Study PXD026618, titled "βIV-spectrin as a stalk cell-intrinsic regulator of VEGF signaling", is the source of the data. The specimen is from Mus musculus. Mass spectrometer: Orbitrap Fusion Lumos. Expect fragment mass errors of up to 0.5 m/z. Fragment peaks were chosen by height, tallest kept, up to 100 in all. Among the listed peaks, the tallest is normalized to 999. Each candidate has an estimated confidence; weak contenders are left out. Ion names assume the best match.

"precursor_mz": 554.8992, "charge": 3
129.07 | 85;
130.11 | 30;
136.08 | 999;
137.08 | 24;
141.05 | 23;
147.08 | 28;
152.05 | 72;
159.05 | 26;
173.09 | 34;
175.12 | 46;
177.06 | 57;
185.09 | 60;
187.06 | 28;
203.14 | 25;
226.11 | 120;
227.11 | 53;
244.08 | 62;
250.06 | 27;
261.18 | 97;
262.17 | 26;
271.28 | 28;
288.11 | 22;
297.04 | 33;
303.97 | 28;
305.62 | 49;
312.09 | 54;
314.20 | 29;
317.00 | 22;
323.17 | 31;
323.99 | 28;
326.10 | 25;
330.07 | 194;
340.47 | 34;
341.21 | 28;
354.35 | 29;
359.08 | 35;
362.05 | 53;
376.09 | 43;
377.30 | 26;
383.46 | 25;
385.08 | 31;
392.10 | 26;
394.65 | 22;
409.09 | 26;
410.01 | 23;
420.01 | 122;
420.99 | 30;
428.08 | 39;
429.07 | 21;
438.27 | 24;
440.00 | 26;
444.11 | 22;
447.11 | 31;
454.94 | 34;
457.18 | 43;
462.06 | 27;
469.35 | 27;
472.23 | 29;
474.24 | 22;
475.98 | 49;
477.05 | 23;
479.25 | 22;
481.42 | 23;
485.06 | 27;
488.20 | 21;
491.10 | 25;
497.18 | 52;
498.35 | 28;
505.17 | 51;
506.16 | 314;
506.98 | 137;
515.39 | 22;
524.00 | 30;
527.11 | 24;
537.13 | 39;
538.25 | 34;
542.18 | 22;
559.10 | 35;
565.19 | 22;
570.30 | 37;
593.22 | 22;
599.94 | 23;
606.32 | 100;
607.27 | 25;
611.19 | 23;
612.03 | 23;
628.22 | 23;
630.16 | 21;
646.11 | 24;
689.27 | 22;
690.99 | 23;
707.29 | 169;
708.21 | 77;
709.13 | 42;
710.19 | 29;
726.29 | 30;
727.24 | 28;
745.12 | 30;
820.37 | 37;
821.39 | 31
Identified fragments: 136.08 b(3)-H2O 2+ | 707.29 y(6) | 606.32 y(5) | 261.18 y(2) | 129.07 y(1)-H2O | 708.21 y(6) isotope | 505.17 y(4) | 820.37 y(7) | 147.08 y(1) | 607.27 y(5) isotope
Assignment: SNSNSS[Phospho]SVITTEDNK
Estimated confidence: very low, 30%
Lower-ranked matches: SNSNSSS[Phospho]VITTEDNK (very low, 25%); SNSNS[Phospho]SSVITTEDNK (very low, 20%); S[Phospho]NSNSSSVITTEDNK (very low, 15%)
From protein: Filamin A-interacting protein 1-like (Filip1l, Q6P6L0)
Location: 1045-1059